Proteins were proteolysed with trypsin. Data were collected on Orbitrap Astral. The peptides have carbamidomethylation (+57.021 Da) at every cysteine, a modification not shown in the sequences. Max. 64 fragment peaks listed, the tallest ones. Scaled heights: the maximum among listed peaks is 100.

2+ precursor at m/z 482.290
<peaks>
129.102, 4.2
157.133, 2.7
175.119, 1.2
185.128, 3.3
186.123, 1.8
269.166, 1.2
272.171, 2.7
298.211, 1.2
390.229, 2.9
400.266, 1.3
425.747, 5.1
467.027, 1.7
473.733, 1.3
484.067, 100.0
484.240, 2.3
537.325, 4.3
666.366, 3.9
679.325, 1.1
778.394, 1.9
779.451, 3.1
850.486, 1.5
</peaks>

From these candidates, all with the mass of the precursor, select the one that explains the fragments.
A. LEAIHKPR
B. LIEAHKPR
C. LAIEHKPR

Answer: C (LAIEHKPR).

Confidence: confident, 99%
Peak annotations:
157.133: a2
175.119: y1
185.128: b2
269.166: y4^2+
272.171: y2
298.211: b3
390.229: y6^2+
400.266: y3
425.747: y7^2+
537.325: y4
666.366: y5
779.451: y6
850.486: y7